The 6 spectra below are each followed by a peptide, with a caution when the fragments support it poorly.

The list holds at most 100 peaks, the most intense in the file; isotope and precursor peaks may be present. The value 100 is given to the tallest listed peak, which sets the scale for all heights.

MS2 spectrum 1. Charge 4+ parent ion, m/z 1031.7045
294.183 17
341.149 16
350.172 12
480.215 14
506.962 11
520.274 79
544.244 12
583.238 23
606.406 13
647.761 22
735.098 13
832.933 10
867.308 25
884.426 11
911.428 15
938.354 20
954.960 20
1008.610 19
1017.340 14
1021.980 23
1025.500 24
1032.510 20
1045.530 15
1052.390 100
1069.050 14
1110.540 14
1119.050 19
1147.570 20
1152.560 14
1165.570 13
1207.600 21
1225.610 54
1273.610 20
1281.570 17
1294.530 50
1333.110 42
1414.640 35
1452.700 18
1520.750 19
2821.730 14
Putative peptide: RDDYDSDANLEYSEEETYQQFLDFYHDVLPEFK selected as M+3 (prob. 0.75); or RDDYDSDANLEYSEEETYQ(+0.98)QFLDFYHDVLPEFK selected as M+2 (prob. 0.10); or RDDYDSDANLEYSEEETYQQ(+0.98)FLDFYHDVLPEFK selected as M+2 (prob. 0.05)
Observed mass: 4122.789 Da (M+3 peak)
Fragment ions, taking the likeliest candidate: 294.183 (y2); 520.274 (y4); 1147.570 (y9); 867.308 (b7); 938.354 (b8); 1052.390 (b9); 583.238 (b10++); 1294.530 (b11); 647.761 (b11++); 954.960 (y15-NH3++)

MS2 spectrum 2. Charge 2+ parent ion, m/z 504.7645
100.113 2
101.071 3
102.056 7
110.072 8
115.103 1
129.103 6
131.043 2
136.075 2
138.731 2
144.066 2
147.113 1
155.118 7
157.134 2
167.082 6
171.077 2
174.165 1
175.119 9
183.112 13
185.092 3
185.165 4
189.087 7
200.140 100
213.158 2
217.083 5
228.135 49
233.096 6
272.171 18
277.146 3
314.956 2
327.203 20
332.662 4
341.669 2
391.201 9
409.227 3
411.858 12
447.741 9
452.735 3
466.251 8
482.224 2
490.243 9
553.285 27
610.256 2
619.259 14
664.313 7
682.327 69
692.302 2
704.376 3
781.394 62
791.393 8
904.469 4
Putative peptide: NLVESGHPR (prob. 0.99)
Share of listed intensity explained: 78%
Bond coverage: 8 of 8
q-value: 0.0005
Protein match: Spectrin beta chain, erythrocytic (Sptb, P15508)
Taxon: Mus musculus
Observed mass: 1007.514 Da
Fragment ions: 175.119 (y1); 272.171 (y2); 409.227 (y3); 466.251 (y4); 553.285 (y5); 277.146 (y5++); 682.327 (y6); 341.669 (y6++); 781.394 (y7); 391.201 (y7++); 447.741 (y8++); 228.135 (b2); 327.203 (b3); 664.313 (y6-H2O); 332.662 (y6-H2O++); 200.140 (a2); 185.165 (int. LV-CO); 189.087 (int. ES-CO); 213.158 (int. LV); 217.083 (int. ES); 102.056 (immonium E); 110.072 (immonium H)

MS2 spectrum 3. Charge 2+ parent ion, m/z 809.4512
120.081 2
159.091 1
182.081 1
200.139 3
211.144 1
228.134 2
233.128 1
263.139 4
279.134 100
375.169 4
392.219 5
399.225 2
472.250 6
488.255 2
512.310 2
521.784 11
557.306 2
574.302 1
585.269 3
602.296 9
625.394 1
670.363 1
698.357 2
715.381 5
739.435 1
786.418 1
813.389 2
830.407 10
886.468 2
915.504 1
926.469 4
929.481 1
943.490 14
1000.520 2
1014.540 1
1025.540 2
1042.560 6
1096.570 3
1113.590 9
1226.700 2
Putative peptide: NIM(+15.99)NLIDIVAIIPY (prob. 0.50); or NIM(+15.99)NIIDIVAIIPY (prob. 0.50)
Observed mass: 1616.888 Da
Fragment ions, taking the likeliest candidate: 182.081 (y1); 279.134 (y2); 392.219 (y3); 228.134 (b2); 375.169 (b3); 602.296 (b5); 715.381 (b6); 830.407 (b7); 943.490 (b8); 1042.560 (b9); 1113.590 (b10); 585.269 (b5-NH3); 698.357 (b6-NH3); 926.469 (b8-NH3); 1025.540 (b9-NH3); 1096.570 (b10-NH3); 200.139 (a2); 574.302 (a5); 211.144 (int. IP); 399.225 (int. DIVA); 488.255 (int. IM(+15.99)NL)

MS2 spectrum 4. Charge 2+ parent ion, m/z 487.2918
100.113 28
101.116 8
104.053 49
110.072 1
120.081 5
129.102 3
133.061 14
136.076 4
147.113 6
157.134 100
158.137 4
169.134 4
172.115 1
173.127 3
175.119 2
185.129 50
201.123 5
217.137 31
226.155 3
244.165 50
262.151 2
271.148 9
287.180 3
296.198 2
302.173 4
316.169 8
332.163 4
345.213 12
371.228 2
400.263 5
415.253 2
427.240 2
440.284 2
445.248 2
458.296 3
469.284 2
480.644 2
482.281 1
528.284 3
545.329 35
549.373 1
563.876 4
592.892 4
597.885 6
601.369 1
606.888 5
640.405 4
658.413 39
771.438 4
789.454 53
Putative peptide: ALMISLTPK (prob. 0.99)
Share of listed intensity explained: 75%
Bond coverage: 7 of 8
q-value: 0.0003
Observed mass: 972.569 Da
Fragment ions: 147.113 (y1); 244.165 (y2); 345.213 (y3); 458.296 (y4); 545.329 (y5); 658.413 (y6); 789.454 (y7); 185.129 (b2); 316.169 (b3); 129.102 (y1-H2O); 226.155 (y2-H2O); 440.284 (y4-H2O); 640.405 (y6-H2O); 771.438 (y7-H2O); 157.134 (a2); 173.127 (int. IS-CO); 201.123 (int. IS); 302.173 (int. SLT); 332.163 (int. MIS); 415.253 (int. ISLT); 445.248 (int. LMIS); 104.053 (immonium M); 158.137 (a2 13C)

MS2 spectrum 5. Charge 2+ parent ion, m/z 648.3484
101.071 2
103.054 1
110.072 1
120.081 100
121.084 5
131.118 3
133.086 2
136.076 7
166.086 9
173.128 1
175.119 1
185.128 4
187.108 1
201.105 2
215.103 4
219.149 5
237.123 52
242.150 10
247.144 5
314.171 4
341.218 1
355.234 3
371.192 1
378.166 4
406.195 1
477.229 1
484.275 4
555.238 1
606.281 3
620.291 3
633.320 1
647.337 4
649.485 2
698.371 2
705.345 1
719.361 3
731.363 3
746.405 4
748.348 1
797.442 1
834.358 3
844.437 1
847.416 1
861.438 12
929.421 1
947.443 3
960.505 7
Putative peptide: LQLEYVDVVFA (prob. 0.99)
Share of listed intensity explained: 79%
Bond coverage: 7 of 10
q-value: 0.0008
Observed mass: 1294.682 Da
Fragment ions: 237.123 (y2); 242.150 (b2); 355.234 (b3); 484.275 (b4); 746.405 (b6); 861.438 (b7); 960.505 (b8); 187.108 (int. VD-CO); 215.103 (int. VD); 219.149 (int. VF-CO); 247.144 (int. VF); 314.171 (int. VDV); 371.192 (int. QLE); 378.166 (int. YVD); 406.195 (int. LEY); 101.071 (immonium Q); 120.081 (immonium F); 136.076 (immonium Y); 121.084 (immonium F 13C)

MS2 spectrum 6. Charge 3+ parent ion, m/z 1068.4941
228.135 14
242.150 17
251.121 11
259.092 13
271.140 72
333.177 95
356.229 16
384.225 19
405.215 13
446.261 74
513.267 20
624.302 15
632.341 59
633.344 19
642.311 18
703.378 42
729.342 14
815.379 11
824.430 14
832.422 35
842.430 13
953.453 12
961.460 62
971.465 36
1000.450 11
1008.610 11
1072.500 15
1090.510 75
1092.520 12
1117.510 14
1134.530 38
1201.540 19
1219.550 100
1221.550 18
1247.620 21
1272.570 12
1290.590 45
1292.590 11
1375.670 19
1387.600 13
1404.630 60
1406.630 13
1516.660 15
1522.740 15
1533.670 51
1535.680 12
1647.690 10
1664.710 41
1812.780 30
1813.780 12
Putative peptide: GVNLEESLEYLQFM(+15.99)ENAEEEEAWLGEK selected as M+1 (prob. 0.90)
Share of listed intensity explained: 85%
Bond coverage: 22 of 26
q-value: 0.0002
Protein match: Spectrin alpha chain, erythrocytic 1 (Spta1, P08032)
Taxon: Mus musculus
Observed mass: 3202.460 Da (M+1 peak)
Fragment ions: 333.177 (y3); 446.261 (y4); 632.341 (y5); 703.378 (y6); 832.422 (y7); 961.460 (y8); 1090.510 (y9); 1219.550 (y10); 1290.590 (y11); 1404.630 (y12); 1533.670 (y13); 271.140 (b3); 384.225 (b4); 513.267 (b5); 642.311 (b6); 729.342 (b7); 842.430 (b8); 971.465 (b9); 1134.530 (b10); 1247.620 (b11); 1375.670 (b12); 1522.740 (b13); 1072.500 (y9-H2O); 1201.540 (y10-H2O); 1272.570 (y11-H2O); 1387.600 (y12-NH3); 1516.660 (y13-NH3); 624.302 (b6-H2O); 953.453 (b9-H2O); 1117.510 (b10-NH3); 356.229 (a4); 228.135 (int. NL); 242.150 (int. LQ); 259.092 (int. EE); 405.215 (int. YLQ); 633.344 (y5 13C)

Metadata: The sample derives from Mus musculus. Proteins were proteolysed with trypsin. MS instrument: Q Exactive.